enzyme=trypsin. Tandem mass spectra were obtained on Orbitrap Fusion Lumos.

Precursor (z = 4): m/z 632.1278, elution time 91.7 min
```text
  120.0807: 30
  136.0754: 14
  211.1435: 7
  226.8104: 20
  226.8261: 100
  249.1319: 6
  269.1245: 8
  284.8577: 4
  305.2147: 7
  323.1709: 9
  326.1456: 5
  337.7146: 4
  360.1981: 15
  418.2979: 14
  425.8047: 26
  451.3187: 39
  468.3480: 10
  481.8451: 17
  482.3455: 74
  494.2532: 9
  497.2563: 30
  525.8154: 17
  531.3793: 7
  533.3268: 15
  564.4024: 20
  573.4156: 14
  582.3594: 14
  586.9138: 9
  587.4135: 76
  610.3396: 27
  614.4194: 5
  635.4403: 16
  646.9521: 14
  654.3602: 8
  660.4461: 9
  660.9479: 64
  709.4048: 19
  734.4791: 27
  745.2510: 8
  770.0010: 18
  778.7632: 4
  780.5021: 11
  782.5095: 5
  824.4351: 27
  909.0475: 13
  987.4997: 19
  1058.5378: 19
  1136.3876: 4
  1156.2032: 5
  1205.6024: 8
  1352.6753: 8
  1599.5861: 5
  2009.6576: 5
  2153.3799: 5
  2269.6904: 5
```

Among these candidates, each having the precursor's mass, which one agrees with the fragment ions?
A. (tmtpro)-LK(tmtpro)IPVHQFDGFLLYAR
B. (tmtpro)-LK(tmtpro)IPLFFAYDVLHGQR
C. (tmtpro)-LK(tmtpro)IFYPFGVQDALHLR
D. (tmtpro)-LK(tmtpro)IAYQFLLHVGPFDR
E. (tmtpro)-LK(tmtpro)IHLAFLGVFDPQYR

Candidate B.

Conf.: high
Labelled peaks: 120.0807 [imm F] | 136.0754 [imm Y] | 211.1435 [internal-IP] | 249.1319 [y4++] | 305.2147 [cleaved tag] | 360.1981 [y3+] | 418.2979 [b1+] | 425.8047 [b2++] | 482.3455 [b3++] | 494.2532 [y8++] | 497.2563 [y4+] | 587.4135 [b5++] | 610.3396 [y5+] | 660.9479 [b6++] | 709.4048 [y6+] | 734.4791 [b7++] | 770.0010 [b8++] | 824.4351 [y7+] | 909.0475 [b10++] | 987.4997 [y8+] | 1058.5378 [y9+] | 1205.6024 [y10+] | 1352.6753 [y11+]